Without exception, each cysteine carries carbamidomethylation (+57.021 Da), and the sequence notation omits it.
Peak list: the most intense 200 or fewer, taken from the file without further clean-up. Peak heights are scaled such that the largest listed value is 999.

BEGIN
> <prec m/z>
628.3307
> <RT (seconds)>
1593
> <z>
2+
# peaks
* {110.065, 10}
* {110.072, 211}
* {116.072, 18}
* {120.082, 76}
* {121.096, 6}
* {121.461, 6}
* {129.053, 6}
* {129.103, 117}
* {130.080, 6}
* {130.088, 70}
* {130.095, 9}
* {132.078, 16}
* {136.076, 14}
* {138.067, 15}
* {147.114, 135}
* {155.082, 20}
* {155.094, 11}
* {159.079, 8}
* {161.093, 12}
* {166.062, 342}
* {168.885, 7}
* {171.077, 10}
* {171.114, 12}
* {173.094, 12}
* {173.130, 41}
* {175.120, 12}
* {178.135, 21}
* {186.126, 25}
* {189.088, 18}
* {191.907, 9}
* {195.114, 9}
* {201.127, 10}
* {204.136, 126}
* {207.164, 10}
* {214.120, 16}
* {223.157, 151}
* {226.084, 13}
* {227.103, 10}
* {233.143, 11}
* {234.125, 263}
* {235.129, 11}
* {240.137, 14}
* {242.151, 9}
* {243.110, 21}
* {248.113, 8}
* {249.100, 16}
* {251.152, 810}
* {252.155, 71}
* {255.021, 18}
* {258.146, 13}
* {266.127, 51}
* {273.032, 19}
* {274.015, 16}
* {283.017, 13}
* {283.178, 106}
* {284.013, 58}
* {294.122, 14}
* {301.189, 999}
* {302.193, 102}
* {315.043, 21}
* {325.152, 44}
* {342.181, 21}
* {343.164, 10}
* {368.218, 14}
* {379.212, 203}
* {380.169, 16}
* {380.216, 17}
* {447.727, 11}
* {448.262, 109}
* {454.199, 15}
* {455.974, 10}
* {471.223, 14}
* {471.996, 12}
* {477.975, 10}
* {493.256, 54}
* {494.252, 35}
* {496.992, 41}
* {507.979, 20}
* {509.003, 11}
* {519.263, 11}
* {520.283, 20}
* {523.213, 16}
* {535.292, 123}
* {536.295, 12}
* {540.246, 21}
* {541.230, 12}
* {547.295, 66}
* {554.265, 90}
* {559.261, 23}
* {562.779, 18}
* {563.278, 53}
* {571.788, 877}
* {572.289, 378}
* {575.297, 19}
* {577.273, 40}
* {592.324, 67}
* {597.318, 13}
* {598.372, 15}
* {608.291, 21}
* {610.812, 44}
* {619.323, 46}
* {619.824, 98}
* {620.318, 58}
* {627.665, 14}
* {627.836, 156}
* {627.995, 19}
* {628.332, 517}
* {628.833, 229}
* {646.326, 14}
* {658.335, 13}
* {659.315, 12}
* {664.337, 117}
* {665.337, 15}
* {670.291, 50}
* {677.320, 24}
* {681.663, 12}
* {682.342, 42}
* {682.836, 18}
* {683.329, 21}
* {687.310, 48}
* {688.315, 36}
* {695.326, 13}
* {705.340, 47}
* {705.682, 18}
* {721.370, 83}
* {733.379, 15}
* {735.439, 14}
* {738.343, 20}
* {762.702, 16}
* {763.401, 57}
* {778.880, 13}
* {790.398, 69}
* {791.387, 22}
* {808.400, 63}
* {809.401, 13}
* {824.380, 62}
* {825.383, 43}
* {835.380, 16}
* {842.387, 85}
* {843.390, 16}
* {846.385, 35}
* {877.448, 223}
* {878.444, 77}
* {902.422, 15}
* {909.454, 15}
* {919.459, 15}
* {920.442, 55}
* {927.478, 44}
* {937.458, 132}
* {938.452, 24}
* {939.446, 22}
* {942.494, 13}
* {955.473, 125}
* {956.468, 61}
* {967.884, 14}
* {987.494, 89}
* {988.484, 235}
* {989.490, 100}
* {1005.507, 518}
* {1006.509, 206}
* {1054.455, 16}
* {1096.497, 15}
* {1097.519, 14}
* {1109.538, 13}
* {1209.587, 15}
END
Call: IHQNVESFPGK
Match probability: 99%
Mods: none
Elemental formula: C56H86N16O17
Theoretical neutral mass: 1254.6357 Da
Error: +8.9 ppm
Matched intensity: 73%
Bond coverage: 10 of 10
Protein match: tRNA wybutosine-synthesizing protein 2 homolog (TRMT12, Q53H54)
Protein positions: 335-345
Precursor neutral mass: 1254.647 Da
Explained peaks: [(110.07, "Imm-H"), (120.08, "Imm-F"), (129.10, "y1-18"), (130.09, "y1-17"), (147.11, "y1"), (155.08, "int PG"), (186.13, "y2-18"), (204.14, "y2"), (214.12, "int NV"), (223.16, "a2"), (233.14, "b2-18"), (243.11, "int QN"), (251.15, "b2"), (252.16, "b2+i"), (266.13, "int HQ"), (283.18, "y3-18"), (301.19, "y3"), (302.19, "y3+i"), (325.15, "int NVE-18"), (342.18, "int QNV"), (343.16, "int NVE"), (379.21, "b3"), (380.17, "int HQN"), (380.22, "b3+i"), (448.26, "y4"), (471.22, "int QNVE"), (493.26, "b4"), (494.25, "y9-18^2"), (535.29, "y5"), (536.30, "y5+i"), (562.78, "y10-18^2"), (563.28, "y10-17^2"), (571.79, "y10^2"), (572.29, "y10^2+i"), (575.30, "b5-17"), (592.32, "b5"), (619.32, "p-18^2"), (628.33, "p^2"), (628.83, "p^2+i"), (646.33, "y6-18"), (664.34, "y6"), (665.34, "y6+i"), (721.37, "b6"), (763.40, "y7"), (790.40, "b7-18"), (808.40, "b7"), (809.40, "b7+i"), (877.45, "y8"), (878.44, "y8+i"), (927.48, "a8"), (937.46, "b8-18"), (955.47, "b8"), (956.47, "b8+i"), (987.49, "y9-18"), (988.48, "y9-17"), (989.49, "y9-17+i"), (1005.51, "y9"), (1006.51, "y9+i"), (1109.54, "b10")]

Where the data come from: Sample: Homo sapiens. Fragmented using HCD.